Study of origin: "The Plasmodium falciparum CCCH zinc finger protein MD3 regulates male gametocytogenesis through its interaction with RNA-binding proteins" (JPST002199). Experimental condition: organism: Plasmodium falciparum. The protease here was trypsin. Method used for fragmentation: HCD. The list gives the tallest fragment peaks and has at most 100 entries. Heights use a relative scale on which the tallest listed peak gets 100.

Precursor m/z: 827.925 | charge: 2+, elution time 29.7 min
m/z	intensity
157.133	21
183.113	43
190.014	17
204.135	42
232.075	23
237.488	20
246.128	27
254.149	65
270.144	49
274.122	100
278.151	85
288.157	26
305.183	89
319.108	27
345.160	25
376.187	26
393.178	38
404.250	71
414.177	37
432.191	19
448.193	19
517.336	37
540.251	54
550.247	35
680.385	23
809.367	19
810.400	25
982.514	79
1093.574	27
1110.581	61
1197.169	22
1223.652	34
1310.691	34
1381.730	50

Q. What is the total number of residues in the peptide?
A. Length: 15 residues.

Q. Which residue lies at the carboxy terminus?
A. Residue: lysine (K).

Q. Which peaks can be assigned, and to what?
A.
- 274.122: b2
- 305.183: y3
- 982.514: y9
- 404.250: y4
- 1110.581: y10
- 1381.730: y13
- 204.135: y2
- 414.177: b4-H2O
- 517.336: y5
- 1223.652: y11
- 1310.691: y12
- 319.108: C[Carbamidomethyl]AS internal
- 1093.574: y10-NH3
- 246.128: a2
- 288.157: y3-NH3
- 345.160: b3
- 680.385: y6
- 232.075: C[Carbamidomethyl]A internal
- 432.191: b4

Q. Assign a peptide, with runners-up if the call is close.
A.
#1 LC[Carbamidomethyl]ASLQSNTYIVTGK: confident, 99%